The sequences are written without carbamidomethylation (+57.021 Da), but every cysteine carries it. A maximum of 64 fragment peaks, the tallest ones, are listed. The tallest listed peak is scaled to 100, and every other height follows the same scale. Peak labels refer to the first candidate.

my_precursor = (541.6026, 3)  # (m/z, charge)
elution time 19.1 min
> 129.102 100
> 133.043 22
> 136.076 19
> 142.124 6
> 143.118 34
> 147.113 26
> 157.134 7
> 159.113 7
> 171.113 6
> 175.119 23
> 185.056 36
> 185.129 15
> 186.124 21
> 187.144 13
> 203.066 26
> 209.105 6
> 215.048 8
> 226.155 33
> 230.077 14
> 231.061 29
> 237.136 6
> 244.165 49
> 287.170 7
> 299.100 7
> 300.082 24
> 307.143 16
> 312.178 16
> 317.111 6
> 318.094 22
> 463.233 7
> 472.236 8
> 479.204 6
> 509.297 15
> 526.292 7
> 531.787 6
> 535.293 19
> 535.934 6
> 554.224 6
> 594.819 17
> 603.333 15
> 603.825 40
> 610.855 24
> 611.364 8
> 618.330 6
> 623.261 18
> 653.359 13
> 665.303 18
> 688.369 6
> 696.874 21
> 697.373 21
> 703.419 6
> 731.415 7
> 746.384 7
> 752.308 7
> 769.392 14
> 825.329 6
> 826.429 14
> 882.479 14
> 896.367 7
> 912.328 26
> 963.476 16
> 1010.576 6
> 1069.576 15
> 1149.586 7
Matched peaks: 147.11 = y1 +K | 244.17 = y2 +P | 1069.58 = y8 | 535.29 = y8 2+ | 603.83 = y9 2+ +H | 653.36 = y10 2+ +V | 696.87 = y11 2+ +S | 231.06 = b2 +DN(+0.98) | 318.09 = b3 +S | 554.22 = b5 +VH | 129.10 = y1-H2O | 226.16 = y2-H2O | 526.29 = y8-H2O 2+ | 594.82 = y9-H2O 2+ | 688.37 = y11-NH3 2+ | 300.08 = b3-H2O | 203.07 = a2 | 535.93 = parent-NH3 3+ | 697.37 = y11 2+ M+1
Rank 1: DN(+0.98)SVHWERPQ(+0.98)KPK (confidence 0.95)
Modifications: deamidation on N2 and deamidation on Q10; Matched intensity: 46%; Cleavages seen: 6 of 12; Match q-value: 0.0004; Protein's organism: Homo sapiens; Stretches of unproven order: D1-N2, W6-K11

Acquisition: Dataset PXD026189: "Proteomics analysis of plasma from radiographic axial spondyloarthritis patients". The origin of the sample is Homo sapiens. The sample: material: depleted plasma; treatment: adalimumab; clinical group: axial spondyloarthritis, non-responder. Digested with trypsin. Instrument | Q Exactive HF.